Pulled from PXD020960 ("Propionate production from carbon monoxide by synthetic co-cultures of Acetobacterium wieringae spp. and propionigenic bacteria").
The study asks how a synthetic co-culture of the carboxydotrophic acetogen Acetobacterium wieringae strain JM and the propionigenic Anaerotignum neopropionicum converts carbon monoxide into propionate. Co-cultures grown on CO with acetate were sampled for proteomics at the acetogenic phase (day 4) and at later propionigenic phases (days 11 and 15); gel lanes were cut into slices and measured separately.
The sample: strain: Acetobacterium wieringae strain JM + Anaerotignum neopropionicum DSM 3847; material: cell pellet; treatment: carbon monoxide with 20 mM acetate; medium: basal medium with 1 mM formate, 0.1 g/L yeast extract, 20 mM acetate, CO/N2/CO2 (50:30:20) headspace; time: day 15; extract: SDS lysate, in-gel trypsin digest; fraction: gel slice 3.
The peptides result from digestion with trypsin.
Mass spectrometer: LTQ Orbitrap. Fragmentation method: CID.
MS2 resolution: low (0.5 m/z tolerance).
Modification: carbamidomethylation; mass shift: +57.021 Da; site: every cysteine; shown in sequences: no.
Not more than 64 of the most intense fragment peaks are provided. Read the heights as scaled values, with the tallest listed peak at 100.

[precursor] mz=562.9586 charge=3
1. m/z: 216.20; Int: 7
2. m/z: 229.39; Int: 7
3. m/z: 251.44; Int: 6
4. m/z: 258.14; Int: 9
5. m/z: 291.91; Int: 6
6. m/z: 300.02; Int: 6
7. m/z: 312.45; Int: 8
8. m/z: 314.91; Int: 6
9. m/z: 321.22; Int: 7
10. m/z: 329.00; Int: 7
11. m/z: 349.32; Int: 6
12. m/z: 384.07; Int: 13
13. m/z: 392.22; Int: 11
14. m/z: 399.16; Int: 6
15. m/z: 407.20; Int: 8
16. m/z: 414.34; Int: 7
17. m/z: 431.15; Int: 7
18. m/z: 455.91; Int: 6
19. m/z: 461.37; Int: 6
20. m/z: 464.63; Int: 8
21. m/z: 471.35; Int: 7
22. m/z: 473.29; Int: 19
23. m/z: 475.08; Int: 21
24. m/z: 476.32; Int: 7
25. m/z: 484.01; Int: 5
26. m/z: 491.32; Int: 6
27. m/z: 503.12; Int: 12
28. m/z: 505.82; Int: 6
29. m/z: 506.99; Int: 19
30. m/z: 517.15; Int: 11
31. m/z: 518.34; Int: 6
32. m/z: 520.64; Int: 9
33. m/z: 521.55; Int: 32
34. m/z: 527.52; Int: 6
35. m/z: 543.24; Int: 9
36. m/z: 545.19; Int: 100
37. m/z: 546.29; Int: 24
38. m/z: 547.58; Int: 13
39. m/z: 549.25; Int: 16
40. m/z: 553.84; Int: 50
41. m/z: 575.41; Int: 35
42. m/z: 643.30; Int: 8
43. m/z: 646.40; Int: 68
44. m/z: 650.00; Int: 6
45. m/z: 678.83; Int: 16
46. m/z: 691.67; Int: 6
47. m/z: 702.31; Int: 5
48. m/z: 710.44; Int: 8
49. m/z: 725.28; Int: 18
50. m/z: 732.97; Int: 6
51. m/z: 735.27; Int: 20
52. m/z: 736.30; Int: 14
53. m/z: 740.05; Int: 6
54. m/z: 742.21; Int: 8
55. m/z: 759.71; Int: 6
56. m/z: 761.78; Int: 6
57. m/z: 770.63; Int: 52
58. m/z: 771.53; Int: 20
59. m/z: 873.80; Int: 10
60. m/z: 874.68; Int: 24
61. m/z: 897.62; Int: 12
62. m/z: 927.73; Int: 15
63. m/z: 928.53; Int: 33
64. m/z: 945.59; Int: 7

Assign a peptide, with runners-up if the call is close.
1) TNLANEVADLADEIAK 0.99

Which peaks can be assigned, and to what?
b2+ (216.20); y9++ (473.29); b10++ (521.55); y5+ (575.41); b6+ (643.30); y6+ (646.40); b13++ (678.83); b14++ (735.27); b15++ (770.63); y8+ (874.68); b9+ (928.53); y9+ (945.59)

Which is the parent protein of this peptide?
Sporulation initiation inhibitor protein Soj (soj_2, A0A136WJ40, Anaerotignum neopropionicum), residues 186 to 201.